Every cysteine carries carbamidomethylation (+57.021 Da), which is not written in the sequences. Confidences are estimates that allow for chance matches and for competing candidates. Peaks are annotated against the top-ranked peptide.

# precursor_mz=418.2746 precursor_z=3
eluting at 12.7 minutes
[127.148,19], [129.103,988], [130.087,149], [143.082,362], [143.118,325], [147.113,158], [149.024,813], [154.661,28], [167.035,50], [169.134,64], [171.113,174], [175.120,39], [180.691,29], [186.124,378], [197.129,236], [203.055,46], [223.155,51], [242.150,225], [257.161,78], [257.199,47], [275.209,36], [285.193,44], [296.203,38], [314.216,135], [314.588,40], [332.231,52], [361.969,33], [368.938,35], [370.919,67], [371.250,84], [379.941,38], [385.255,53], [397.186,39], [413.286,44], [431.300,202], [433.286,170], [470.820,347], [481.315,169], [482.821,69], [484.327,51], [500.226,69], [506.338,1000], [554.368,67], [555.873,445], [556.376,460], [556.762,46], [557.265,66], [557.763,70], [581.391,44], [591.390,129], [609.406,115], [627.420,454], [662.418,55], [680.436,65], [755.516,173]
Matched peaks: 147.113 = y1 +K | 275.209 = y2 +K | 332.231 = y3 +G | 431.300 = y4 +V | 627.420 = y6 +PV | 314.216 = y6 2+ | 755.516 = y7 +K | 470.820 = y9 2+ +GK | 506.338 = y10 2+ +A | 555.873 = y11 2+ +V | 370.919 = y11 3+ | 591.390 = y12 2+ +A | 143.082 = b2 +AA | 242.150 = b3 +V | 129.103 = y1-H2O | 130.087 = y1-NH3 | 257.199 = y2-H2O | 413.286 = y4-H2O | 143.118 = internal AV-CO | 169.134 = internal PV-CO | 171.113 = internal AV | 186.124 = internal GK | 197.129 = internal PV | 257.161 = internal AGK | 285.193 = internal VGK | 385.255 = internal AGKK | 481.315 = internal PVVGK | 371.250 = y11 3+ iso1 | 556.376 = y11 2+ iso1
Plausible peptides:
* AAVAGKKPVVGKK (99%)
Modifications: none
Calculated monoisotopic mass: 1251.8027 Da
Backbone bonds with an ion: 10 of 12
Source protein: Large ribosomal subunit protein uL4 (RPL4, P36578)
Organism: Homo sapiens
Precursor neutral mass: 1251.802 Da
Order not fixed by the main ion series: G5-K6, P8-V9

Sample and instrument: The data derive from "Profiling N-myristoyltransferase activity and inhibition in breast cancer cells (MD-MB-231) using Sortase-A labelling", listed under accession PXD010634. Sample origin: Homo sapiens. Recorded for this sample: strain: MDA-MB-231; material: cell lysate; treatment: IMP-1088 (NMT inhibitor); dose: 100 nM; time: 24 h; medium: low-glucose DMEM with 10% FBS; extract: SrtA labelling with Biotin-ALPET-Haa, biotin peptide enrichment. Digest: trypsin. The instrument in this experiment was Q Exactive; ions were fragmented by HCD.